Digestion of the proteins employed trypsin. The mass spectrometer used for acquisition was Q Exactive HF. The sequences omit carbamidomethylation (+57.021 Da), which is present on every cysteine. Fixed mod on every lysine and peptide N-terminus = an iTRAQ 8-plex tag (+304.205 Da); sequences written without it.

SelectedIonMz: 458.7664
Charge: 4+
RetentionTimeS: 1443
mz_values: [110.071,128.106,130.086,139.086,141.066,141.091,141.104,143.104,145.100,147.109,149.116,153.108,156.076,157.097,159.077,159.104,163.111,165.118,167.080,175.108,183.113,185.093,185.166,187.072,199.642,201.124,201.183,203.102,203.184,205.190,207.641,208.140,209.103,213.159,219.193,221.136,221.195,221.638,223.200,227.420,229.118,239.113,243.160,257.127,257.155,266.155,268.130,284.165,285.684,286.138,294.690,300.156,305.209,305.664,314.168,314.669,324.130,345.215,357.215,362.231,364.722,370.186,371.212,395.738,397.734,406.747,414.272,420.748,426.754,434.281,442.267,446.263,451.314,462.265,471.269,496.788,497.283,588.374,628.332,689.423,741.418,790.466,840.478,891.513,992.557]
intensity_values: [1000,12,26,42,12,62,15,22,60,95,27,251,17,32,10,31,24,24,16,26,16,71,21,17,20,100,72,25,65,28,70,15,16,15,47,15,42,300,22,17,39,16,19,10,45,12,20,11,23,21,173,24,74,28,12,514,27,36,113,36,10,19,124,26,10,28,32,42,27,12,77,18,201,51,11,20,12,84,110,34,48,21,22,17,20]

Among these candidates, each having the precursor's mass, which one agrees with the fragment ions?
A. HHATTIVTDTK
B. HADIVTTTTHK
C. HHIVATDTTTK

Pick B, HADIVTTTTHK. b and y ion matches: 3 for A, 21 for B and 3 for C.

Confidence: 0.99
Annotation: 110.07 -> immonium H, 159.08 -> internal AD-CO, 175.11 -> internal TT-CO, 183.11 -> internal VT-H2O, 185.09 -> internal TT-H2O, 185.17 -> internal IV-CO, 187.07 -> internal AD, 201.12 -> internal VT, 203.10 -> internal TT, 213.16 -> internal IV, 221.64 -> b1^2, 229.12 -> internal DI, 239.11 -> internal TH, 257.16 -> b2^2, 294.69 -> y2^2, 300.16 -> internal ADI, 305.21 -> whole tag, 305.66 -> b3-H2O^2, 314.67 -> b3^2, 345.22 -> y3^2, 371.21 -> b4^2, 395.74 -> y4^2, 414.27 -> a1, 420.75 -> b5^2, 442.27 -> b1, 446.26 -> y5^2, 451.31 -> y1, 462.27 -> b6-H2O^2, 471.27 -> b6^2, 496.79 -> y6^2, 588.37 -> y2, 628.33 -> b3, 689.42 -> y3, 741.42 -> b4, 790.47 -> y4, 840.48 -> b5, 891.51 -> y5, 992.56 -> y6